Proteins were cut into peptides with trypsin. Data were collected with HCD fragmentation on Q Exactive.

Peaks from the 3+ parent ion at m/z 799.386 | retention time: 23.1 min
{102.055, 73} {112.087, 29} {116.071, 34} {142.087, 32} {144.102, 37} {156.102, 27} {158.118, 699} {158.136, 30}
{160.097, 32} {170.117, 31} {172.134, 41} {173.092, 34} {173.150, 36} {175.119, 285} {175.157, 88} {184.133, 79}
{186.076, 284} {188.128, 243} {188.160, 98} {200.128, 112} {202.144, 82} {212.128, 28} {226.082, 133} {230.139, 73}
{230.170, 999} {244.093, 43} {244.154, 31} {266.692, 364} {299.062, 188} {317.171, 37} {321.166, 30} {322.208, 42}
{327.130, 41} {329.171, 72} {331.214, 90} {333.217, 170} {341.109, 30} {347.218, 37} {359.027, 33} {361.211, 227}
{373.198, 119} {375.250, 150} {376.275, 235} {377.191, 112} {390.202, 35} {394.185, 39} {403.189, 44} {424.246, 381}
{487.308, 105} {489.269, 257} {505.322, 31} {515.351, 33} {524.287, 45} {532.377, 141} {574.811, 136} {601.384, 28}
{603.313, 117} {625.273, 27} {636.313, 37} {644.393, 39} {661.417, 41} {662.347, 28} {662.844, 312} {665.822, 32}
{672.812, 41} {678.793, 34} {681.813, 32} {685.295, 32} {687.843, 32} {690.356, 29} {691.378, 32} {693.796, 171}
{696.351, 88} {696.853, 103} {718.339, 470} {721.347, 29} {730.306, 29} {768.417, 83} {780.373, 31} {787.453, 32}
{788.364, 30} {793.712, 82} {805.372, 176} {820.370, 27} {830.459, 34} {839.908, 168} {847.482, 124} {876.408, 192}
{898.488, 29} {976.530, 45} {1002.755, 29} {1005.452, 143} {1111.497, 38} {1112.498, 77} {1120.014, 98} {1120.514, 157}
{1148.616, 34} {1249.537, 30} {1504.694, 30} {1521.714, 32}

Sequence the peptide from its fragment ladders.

For the precursor at m/z 799.386 in charge state 3+, the neutral mass is 2395.136 Da.

y series (read from the C-terminus; start 19.018, water plus a proton):
y1 175.119: +156.101 = R
y2 532.377: +357.258 = K(+229.16)
y3 661.417: +129.040 = E
y(n) 847.482: +186.065 = perhaps W, or A + D, or E + G (order unknown)
y(n) 976.530: +129.048 = E
y(n) 1148.616: +172.086 = perhaps A + T (order unknown)
Remaining mass between the last y ion and MH+: 1247.53 = a stretch of undetermined residues

b ions: N-terminus first, starting mass one proton (1.007):
b1 361.211: +360.204 = M with the terminal +229.16
b2 489.269: +128.058 = Q
b3 603.313: +114.044 = N
b4 718.339: +115.026 = D
b5 805.372: +87.033 = S
b6 876.408: +71.036 = A
b7 1005.452: +129.044 = E

Between the cleavages of b 1005.452 and y 1148.616, by the precursor mass: 243.08 = perhaps D + Q, or E + N, or G + W (order unknown)

Result: (+229.16)-MQNDSAE[gap 243.08][gap 172.086]E[gap 186.065]EK(+229.16)R, incomplete where a mass is shown.

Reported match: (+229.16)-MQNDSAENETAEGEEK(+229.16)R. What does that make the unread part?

243.08: NE, 243.086 by calculation
172.086: TA, 172.085 by calculation
186.065: GE, 186.064 by calculation
Whole peptide: calculated 2395.133 Da, measured 2395.136.

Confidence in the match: 99%
Assigned peaks: 102.055 -> imm E | 112.087 -> imm R-NH3 | 175.119 -> y1 | 230.170 -> cleaved tag | 266.692 -> y2++ | 322.208 -> y3-H2O++ | 331.214 -> y3++ | 333.217 -> a1 | 361.211 -> b1 | 424.246 -> y5++ | 489.269 -> b2 | 515.351 -> y2-NH3 | 524.287 -> y7++ | 532.377 -> y2 | 574.811 -> y8++ | 603.313 -> b3 | 644.393 -> y3-NH3 | 661.417 -> y3 | 687.843 -> y10-NH3++ | 696.351 -> y10++ | 696.853 -> y10++ isotope | 718.339 -> b4 | 793.712 -> prec-NH3+++ | 805.372 -> b5 | 830.459 -> y5-NH3 | 839.908 -> y13++ | 847.482 -> y5 | 876.408 -> b6 | 976.530 -> y6 | 1005.452 -> b7 | 1148.616 -> y8